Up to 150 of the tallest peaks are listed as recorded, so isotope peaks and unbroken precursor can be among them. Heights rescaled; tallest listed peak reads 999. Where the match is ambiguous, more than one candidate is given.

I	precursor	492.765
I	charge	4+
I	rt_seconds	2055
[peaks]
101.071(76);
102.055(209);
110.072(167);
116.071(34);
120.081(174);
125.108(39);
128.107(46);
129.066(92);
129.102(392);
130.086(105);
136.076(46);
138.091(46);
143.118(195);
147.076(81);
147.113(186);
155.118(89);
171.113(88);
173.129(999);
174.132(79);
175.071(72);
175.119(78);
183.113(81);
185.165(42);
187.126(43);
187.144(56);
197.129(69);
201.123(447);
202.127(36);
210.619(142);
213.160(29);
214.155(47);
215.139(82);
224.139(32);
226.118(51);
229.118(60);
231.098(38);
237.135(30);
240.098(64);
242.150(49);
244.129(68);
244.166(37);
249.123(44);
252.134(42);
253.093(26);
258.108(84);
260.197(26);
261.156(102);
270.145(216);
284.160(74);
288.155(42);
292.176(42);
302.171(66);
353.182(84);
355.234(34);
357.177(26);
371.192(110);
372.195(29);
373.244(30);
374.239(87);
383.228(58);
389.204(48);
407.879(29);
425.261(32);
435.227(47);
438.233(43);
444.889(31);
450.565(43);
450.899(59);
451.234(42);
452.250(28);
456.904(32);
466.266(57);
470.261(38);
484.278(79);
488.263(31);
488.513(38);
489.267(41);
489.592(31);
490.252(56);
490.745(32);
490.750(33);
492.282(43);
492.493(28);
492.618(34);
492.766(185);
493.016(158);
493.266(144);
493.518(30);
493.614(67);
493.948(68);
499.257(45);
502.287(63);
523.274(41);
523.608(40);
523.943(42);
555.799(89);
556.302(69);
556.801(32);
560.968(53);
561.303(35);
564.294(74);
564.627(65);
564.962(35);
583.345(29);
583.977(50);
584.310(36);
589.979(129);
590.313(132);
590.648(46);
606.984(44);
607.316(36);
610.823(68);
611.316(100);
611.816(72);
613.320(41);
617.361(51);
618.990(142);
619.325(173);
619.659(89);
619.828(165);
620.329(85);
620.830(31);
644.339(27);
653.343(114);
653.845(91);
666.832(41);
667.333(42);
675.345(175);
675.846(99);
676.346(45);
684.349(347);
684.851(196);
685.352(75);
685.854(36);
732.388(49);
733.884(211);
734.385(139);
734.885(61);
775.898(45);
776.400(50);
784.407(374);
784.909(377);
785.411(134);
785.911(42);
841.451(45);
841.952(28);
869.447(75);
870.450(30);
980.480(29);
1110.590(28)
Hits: {"LSSITVEQIQHDKDLNK": 0.99}
Mods: none
Elemental formula: C84H142N24O30
Backbone bonds with an ion: 15 of 16
Source protein: Sensor histidine kinase ResE (resE, P35164)
Position in protein: 99-115
Order not shown by the fragments: E7-Q8
What each peak is: 101.07 Q immonium | 102.06 E immonium | 110.07 H immonium | 129.10 y1-H2O | 130.09 y1-NH3 | 147.08 internal SS-CO | 147.11 y1 | 173.13 a2 | 174.13 a2 isotope | 175.07 internal SS | 183.11 b2-H2O | 187.14 internal IT-CO | 197.13 internal IT-H2O | 201.12 b2 | 202.13 b2 isotope | 214.16 internal QI-CO | 215.14 internal IT | 229.12 internal VE | 240.10 internal EQ-H2O | 242.15 internal QI | 244.13 y2-NH3 | 253.09 internal HD | 258.11 internal EQ | 261.16 y2 | 270.15 b3-H2O | 284.16 internal SIT-H2O | 288.16 b3 | 302.17 internal SIT | 353.18 internal EQI-H2O | 357.18 internal VEQ | 371.19 internal EQI | 372.20 internal EQI isotope | 374.24 y3 | 383.23 b4-H2O | 389.20 internal SSIT | 435.23 y7^2 | 470.26 internal VEQI | 484.28 b5-H2O | 488.26 precursor-H2O^4 | 488.51 precursor-NH3^4 | 489.27 y4 | 489.59 y12^3 | 490.25 y8-H2O^2 | 490.75 y8-NH3^2 | 490.75 y8-H2O^2 isotope | 492.77 precursor^4 | 493.02 precursor^4 isotope | 493.27 precursor^4 2nd isotope | 493.52 precursor^4 3rd isotope | 499.26 y8^2 | 502.29 b5 | 523.27 y13^3 | 523.61 y13^3 isotope | 523.94 y13^3 2nd isotope | 555.80 y9^2 | 556.30 y9^2 isotope | 556.80 y9^2 2nd isotope | 560.97 y14^3 | 561.30 y14^3 isotope | 583.35 b6-H2O | 589.98 y15^3 | 590.31 y15^3 isotope | 590.65 y15^3 2nd isotope | 610.82 y10-H2O^2 | 611.32 y10-NH3^2 | 611.82 y10-NH3^2 isotope | 617.36 y5 | 618.99 y16^3 | 619.33 y16^3 isotope | 619.66 y16^3 2nd isotope | 675.35 y11-H2O^2 | 675.85 y11-H2O^2 isotope | 676.35 y11-H2O^2 2nd isotope | 684.35 y11^2 | 684.85 y11^2 isotope | 685.35 y11^2 2nd isotope | 685.85 y11^2 3rd isotope | 732.39 y6 | 733.88 y12^2 | 734.39 y12^2 isotope | 734.89 y12^2 2nd isotope | 775.90 y13-NH3^2 | 776.40 y13-NH3^2 isotope | 784.41 y13^2 | 784.91 y13^2 isotope | 785.41 y13^2 2nd isotope | 785.91 y13^2 3rd isotope | 869.45 y7 | 870.45 y7 isotope | 980.48 y8-NH3 | 1110.59 y9

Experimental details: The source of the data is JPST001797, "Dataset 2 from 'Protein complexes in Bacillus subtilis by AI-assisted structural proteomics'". The sample analysed here came from Bacillus subtilis subsp. subtilis str. 168. Digestion was done with trypsin. Source instrument: Q Exactive HF.